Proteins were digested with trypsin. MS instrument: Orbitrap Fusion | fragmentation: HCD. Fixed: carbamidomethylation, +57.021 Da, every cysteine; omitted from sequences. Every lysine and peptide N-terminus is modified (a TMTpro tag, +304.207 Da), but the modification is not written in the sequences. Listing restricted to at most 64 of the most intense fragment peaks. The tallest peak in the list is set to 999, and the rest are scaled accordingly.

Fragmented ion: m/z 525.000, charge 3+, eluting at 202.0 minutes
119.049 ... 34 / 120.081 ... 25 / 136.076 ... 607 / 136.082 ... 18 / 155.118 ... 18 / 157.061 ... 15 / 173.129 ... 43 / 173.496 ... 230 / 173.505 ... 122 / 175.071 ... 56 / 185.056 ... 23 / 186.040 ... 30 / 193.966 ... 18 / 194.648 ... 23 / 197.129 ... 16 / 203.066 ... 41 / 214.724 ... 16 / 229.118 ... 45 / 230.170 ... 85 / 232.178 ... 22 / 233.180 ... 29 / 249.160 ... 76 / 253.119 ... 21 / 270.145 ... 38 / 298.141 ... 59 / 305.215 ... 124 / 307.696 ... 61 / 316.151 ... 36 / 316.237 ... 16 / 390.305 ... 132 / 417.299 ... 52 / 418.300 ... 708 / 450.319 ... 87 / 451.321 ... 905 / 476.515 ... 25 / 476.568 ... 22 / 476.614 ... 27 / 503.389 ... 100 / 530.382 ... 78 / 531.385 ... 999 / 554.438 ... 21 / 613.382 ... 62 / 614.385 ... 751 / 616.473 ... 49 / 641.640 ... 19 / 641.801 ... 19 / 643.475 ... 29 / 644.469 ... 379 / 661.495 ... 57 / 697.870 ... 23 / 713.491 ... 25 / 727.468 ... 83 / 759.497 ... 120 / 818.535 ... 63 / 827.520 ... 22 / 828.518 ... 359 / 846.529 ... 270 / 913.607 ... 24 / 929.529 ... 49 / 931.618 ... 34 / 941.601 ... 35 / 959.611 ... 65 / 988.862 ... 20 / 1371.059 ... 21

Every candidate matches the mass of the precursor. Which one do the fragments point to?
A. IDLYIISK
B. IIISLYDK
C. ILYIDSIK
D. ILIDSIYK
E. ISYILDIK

D. b and y ions that find a matching peak: 2 for A, 5 for B, 3 for C, 11 for D and 2 for E.

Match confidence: almost certain, 99%
Ion assignments: Imm-Y = 136.076, DS-CO internal = 175.071, DS-H2O internal = 185.056, DS internal = 203.066, ID internal = 229.118, IDS-H2O internal = 298.141, cleaved tag = 305.215, y2(2+) = 307.696, IDS internal = 316.151, a1 = 390.305, b1 = 418.300, y1 = 451.321, a2 = 503.389, b2 = 531.385, y2 = 614.385, a3 = 616.473, b3 = 644.469, y3 = 727.468, b4 = 759.497, a5 = 818.535, b5-H2O = 828.518, b5 = 846.529, y5 = 929.529, a6 = 931.618, b6-H2O = 941.601, b6 = 959.611